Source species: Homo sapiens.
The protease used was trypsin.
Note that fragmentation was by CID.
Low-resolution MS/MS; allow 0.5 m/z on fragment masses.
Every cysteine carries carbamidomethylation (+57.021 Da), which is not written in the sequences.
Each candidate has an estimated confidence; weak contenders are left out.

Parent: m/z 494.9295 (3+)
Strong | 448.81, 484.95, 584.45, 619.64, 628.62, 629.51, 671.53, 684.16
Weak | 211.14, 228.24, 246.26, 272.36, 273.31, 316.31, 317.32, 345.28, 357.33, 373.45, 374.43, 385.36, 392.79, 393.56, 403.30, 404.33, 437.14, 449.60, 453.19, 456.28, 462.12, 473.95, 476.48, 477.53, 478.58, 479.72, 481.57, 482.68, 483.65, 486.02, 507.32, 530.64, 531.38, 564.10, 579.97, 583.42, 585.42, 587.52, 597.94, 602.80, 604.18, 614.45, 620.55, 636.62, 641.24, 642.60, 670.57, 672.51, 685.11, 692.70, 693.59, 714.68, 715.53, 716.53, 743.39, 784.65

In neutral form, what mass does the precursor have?
Evaluating 3 × (m/z − 1.00728) gives 1481.767 Da.

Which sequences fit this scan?
VQEAREGPVAEAAR [0.99]

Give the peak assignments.
y2+ (246.26), b9++ (483.65), y11++ (564.10), b5+ (584.45), b5+ isotope (585.42), b12++ or y12-H2O++ (619.64), y12++ (628.62), y13++ (692.70)

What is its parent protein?
EP300-interacting inhibitor of differentiation 2B (EID2B, Q96D98), residues 42 to 55.

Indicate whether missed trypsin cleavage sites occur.
It contains 1, located after R5.